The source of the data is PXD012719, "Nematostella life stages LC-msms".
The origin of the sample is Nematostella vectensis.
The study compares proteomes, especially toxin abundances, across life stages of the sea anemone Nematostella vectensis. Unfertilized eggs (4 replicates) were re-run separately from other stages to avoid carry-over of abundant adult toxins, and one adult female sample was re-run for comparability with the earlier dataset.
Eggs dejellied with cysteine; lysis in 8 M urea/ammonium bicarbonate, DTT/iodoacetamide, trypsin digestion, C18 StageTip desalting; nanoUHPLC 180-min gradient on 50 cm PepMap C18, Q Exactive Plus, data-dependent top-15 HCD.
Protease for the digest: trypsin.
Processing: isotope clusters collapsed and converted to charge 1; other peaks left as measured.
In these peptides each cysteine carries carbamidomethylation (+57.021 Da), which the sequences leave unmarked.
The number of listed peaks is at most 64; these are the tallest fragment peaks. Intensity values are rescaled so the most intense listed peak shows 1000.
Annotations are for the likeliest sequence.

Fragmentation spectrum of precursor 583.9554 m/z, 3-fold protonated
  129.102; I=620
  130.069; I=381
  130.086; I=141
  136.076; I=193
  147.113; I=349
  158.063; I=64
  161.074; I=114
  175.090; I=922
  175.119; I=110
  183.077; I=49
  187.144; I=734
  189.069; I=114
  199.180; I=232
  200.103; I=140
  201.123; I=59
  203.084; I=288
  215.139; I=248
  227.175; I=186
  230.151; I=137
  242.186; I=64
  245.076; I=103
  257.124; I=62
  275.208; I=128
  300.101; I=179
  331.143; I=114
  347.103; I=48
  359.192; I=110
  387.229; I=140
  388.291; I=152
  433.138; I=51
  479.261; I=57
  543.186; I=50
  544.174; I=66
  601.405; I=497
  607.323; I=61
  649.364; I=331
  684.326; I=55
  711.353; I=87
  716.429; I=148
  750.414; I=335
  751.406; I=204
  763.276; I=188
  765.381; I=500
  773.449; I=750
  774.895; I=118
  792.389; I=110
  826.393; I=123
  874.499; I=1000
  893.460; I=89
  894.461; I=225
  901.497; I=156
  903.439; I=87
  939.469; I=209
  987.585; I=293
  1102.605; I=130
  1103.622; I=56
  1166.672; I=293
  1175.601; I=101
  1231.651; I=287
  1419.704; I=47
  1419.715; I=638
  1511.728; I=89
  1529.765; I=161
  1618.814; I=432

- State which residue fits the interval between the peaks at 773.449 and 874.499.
  gap=101.050; residue=threonine (T); residue mass=101.048

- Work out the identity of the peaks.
  y1 +K 147.113
y2 +K 275.208
y3 +L 388.291
y6 +GGV 601.405
y7 +D 716.429
y8 +G 773.449
y8^2+ 387.229
y9 +T 874.499
y10 +L 987.585
y11 +D 1102.605
y12 +E 1231.651
y14 +GM 1419.715
y16 +AQ 1618.814
b2 +MA 203.084
b3 +Q 331.143
b7 763.276
y1-H2O 129.102
y1-NH3 130.086
y12-H2O^2+ 607.323
y15-H2O 1529.765
y15-H2O^2+ 765.381
a2 175.090
internal GM-CO 161.074
internal LT-CO 187.144
internal GM 189.069
internal AQ 200.103
internal LT 215.139
internal LK 242.186
internal ED 245.076
internal AQG 257.124
internal GMED 433.138

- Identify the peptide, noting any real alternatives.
  MAQGMEDLTGDGGVLKK (confidence 0.99)

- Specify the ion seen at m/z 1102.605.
  The m/z 1102.605 peak is y11, meaning the last 11 residues (DLTGDGGVLKK), charge 1+.

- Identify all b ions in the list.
  b2, b3 and b7.

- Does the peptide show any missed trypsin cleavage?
  Yes, 1; the enzyme did not cut after K16.

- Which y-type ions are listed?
  y1, y2, y3, y6, y7, y8, y9, y10, y11, y12, y14 and y16.